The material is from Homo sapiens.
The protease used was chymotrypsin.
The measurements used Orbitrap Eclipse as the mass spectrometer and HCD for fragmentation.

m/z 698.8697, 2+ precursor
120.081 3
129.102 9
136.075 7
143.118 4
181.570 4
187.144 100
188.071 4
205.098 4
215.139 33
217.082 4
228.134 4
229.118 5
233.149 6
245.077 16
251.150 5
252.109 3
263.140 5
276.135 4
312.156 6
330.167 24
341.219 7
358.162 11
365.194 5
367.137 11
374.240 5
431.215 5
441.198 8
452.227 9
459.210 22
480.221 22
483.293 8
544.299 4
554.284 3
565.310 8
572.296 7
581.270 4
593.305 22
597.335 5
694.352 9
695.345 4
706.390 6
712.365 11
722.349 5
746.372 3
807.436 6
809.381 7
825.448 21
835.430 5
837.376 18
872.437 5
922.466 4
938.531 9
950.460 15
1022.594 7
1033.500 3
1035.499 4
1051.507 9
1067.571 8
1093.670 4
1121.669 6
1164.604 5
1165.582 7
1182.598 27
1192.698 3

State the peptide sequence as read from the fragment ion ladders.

At charge 2+, a precursor m/z of 698.8697 gives a neutral mass of 1395.725 Da.

y series from the C-terminal end, starting value H2O + H+ (19.018):
y2 233.149: +214.131 = tentatively L/I + T, order unknown
y4 483.293: +250.144 = tentatively H + L/I, order unknown
y5 597.335: +114.042 = N
y6 712.365: +115.030 = D
y7 825.448: +113.083 = L/I
y8 938.531: +113.083 = L/I
y9 1067.571: +129.040 = E
y10 1182.598: +115.027 = D
Last y -> MH+ (whole peptide): 214.13 = tentatively L/I + T, order unknown

The b series is read from the N-terminus and starts from a proton (1.007):
b2 215.139: +214.132 = tentatively L/I + T, order unknown
b3 330.167: +115.028 = D
b4 459.210: +129.043 = E
b5 572.296: +113.086 = L/I
b? 1051.507: +479.211 = an unresolved gap
b? 1164.604: +113.097 = L/I
Interval from the last b ion to the full peptide (MH+ less H2O): 214.12 = tentatively L/I + T, order unknown

The complement of y 483.293 lies 137.06 from b 1051.507: H

Combined: (214.132 Da)DELLDNHL(214.131 Da). These steps give only the mass of each gap. L is written for L/I.

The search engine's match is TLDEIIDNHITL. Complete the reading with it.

TL weighs 214.132, for the gap of 214.132.
TL weighs 214.132, for the gap of 214.131.
The peptide's calculated mass is 1395.725 Da.

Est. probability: 99%
Explained peaks: 233.149 -> y_2, 483.293 -> y_4, 597.335 -> y_5, 712.365 -> y_6, 825.448 -> y_7, 938.531 -> y_8, 1067.571 -> y_9, 1182.598 -> y_10, 215.139 -> b_2, 330.167 -> b_3, 459.210 -> b_4, 572.296 -> b_5, 1051.507 -> b_9, 1164.604 -> b_10, 694.352 -> y_6-H2O, 807.436 -> y_7-H2O, 1165.582 -> y_10-NH3, 312.156 -> b_3-H2O, 441.198 -> b_4-H2O, 554.284 -> b_5-H2O, 1033.500 -> b_9-H2O, 187.144 -> a_2, 431.215 -> a_4, 544.299 -> a_5, 217.082 -> DE-CO internal, 229.118 -> LD internal, 245.077 -> DE internal, 251.150 -> HI internal, 252.109 -> NH internal, 358.162 -> LDE internal, 365.194 -> NHI internal, 367.137 -> DNH internal, 480.221 -> IDNH internal